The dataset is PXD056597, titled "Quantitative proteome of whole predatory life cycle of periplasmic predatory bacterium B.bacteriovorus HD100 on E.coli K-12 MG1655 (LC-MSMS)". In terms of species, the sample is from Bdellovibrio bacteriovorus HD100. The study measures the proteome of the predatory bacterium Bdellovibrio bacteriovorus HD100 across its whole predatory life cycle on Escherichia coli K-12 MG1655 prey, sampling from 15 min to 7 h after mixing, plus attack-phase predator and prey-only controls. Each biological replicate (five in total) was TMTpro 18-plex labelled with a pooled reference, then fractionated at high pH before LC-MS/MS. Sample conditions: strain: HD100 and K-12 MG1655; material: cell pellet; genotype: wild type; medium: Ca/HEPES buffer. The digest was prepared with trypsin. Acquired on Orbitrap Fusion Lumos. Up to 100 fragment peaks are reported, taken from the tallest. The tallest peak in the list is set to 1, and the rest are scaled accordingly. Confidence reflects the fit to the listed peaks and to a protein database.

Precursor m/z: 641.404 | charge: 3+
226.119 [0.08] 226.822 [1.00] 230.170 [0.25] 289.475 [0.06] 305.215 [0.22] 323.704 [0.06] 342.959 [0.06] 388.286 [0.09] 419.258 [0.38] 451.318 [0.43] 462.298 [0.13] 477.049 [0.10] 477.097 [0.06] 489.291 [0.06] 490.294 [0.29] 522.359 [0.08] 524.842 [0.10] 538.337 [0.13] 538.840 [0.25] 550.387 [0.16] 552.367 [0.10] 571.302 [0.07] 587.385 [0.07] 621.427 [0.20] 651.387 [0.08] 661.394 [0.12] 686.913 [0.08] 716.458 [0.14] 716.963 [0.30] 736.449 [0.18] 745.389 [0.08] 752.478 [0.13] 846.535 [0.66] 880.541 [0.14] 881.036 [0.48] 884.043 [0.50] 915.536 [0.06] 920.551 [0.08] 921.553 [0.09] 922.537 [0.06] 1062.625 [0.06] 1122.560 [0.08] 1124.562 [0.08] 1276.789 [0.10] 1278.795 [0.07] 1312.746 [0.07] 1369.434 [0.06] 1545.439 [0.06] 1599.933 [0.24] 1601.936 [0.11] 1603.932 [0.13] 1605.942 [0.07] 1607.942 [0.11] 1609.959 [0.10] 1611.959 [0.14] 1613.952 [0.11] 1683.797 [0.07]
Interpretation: [TMTpro]-NAPGK[TMTpro]PQAVK[TMTpro] (high)
Modifications: a TMTpro tag on the N-terminus, a TMTpro tag on K5 and a TMTpro tag on K10; Formula: C68[13C]21H151N17[15N]6O22; Backbone bonds with an ion: 6 of 9; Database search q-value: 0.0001; From protein: ATP-dependent RNA helicase (rhlE, Q6MQY6); Protein positions: 425-434; Species: Bdellovibrio bacteriovorus; Measured neutral mass: 1921.190 Da; Order not fixed by the main ion series: P3-K5, P6-Q7
Peak annotations: 226.12 internal APG, 305.22 intact tag, 419.26 b1, 451.32 y1, 462.30 a2, 490.29 b2, 538.84 b5++, 550.39 y2, 587.39 internal PGK[TMTpro], 621.43 y3, 651.39 b7++, 686.91 b8++, 716.96 y8++, 736.45 b9++, 752.48 y9++, 846.54 y5